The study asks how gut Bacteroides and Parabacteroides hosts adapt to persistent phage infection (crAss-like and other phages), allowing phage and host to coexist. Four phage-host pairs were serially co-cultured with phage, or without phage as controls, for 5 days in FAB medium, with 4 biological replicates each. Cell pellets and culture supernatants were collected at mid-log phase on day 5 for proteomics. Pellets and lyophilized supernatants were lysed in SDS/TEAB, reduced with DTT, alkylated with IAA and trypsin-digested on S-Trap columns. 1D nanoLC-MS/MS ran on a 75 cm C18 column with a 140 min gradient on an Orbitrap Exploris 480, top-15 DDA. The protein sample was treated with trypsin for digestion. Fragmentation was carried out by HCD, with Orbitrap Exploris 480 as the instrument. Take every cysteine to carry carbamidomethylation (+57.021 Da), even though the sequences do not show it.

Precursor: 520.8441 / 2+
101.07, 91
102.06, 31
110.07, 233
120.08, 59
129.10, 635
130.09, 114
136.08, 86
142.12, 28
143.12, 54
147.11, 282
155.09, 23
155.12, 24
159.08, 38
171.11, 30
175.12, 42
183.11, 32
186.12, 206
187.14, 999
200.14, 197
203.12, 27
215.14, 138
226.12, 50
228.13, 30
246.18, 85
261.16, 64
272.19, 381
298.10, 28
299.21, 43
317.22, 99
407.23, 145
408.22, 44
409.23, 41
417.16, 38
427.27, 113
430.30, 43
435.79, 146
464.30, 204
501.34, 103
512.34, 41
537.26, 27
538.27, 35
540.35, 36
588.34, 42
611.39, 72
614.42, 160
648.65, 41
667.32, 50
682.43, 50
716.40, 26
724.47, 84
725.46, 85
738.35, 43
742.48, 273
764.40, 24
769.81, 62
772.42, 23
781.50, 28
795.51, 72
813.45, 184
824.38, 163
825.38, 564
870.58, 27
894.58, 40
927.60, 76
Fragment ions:
y1-H2O: 129.10
y1: 147.11
y7: 742.48
y9(2+): 464.30
y6: 614.42
y8(2+): 435.79
y1-NH3: 130.09
b4: 427.27
y5: 501.34
y3: 317.22
Imm-Q: 101.07
y2: 246.18
y7-NH3: 725.46
b7: 724.47
y9: 927.60
b8: 795.51
b6: 611.39
a2: 143.12
y4: 430.30
b3: 299.21
b9: 894.58
b5: 540.35
b2: 171.11
y8: 870.58
Assignment: LGKQIAIAVK
Confidence: confident
Mods: none
Chemical formula: C48H89N13O12
Monoisotopic mass: 1039.6754 Da
Error: -1.6 ppm
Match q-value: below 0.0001
Precursor neutral mass: 1039.674 Da
Order taken from the database: none